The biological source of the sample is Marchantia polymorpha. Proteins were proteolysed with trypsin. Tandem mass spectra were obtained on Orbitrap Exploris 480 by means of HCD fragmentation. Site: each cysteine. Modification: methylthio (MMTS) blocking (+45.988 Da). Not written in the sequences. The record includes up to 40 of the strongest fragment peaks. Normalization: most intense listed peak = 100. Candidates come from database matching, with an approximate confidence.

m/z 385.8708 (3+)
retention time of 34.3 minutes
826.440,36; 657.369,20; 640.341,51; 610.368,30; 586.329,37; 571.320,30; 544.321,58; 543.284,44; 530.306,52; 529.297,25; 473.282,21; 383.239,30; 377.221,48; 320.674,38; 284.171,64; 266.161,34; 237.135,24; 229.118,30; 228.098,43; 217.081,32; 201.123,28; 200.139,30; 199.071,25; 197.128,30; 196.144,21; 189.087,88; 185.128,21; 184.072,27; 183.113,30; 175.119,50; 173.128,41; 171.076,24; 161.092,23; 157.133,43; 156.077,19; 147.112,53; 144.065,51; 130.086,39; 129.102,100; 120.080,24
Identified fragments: y1 = 147.112 | y2 = 284.171 | y3 = 383.239 | y5 = 610.368 | y7 = 826.440 | b2 = 229.118 | y1-H2O = 129.102 | y1-NH3 = 130.086 | y2-H2O = 266.161 | a2 = 201.123
Peptide candidates:
* LDTSENIVHK	99%
Monoisotopic mass: 1154.5932 Da
Precursor mass error: -2.2 ppm
Share of listed intensity explained: 29%
Bonds covered: 6 of 9
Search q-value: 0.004